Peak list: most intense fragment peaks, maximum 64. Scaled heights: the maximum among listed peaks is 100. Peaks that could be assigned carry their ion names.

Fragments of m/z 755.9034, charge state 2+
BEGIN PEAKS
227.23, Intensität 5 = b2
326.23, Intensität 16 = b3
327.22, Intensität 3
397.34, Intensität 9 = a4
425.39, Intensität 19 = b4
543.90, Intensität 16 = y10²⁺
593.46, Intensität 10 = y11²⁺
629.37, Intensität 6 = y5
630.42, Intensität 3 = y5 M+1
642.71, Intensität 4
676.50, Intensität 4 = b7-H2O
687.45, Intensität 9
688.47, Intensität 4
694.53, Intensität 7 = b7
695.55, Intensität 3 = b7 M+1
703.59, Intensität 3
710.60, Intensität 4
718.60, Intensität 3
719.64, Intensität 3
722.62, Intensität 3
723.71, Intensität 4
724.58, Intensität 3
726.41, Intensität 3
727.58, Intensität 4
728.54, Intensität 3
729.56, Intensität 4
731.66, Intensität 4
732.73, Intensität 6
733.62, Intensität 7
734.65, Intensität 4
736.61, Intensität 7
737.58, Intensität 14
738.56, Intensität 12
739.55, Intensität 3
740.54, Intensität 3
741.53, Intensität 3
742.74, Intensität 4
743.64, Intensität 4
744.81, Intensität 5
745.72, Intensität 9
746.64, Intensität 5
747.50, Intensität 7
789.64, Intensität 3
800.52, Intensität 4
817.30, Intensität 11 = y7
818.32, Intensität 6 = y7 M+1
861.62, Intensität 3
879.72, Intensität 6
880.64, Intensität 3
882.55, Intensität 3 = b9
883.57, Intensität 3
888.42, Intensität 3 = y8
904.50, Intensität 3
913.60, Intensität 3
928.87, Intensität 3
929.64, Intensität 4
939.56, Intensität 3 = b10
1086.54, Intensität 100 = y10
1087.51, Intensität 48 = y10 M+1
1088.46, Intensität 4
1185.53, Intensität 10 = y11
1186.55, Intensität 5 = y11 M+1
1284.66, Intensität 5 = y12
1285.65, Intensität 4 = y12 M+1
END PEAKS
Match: LIVVPTAGMGFYSR
Est. probability: 99%
Runners-up: none
Modifications: none
Molecular formula: C70H111N17O18S
Theoretical neutral mass: 1509.8014 Da
Precursor mass error: -6.0 ppm
Bond coverage: 7 of 13

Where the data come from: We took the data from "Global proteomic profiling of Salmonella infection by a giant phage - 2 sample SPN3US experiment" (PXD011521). Proteins were digested with trypsin. Measurements were performed with LTQ Orbitrap Velos as the instrument. Fragment masses are of low resolution, good to about 0.5 m/z.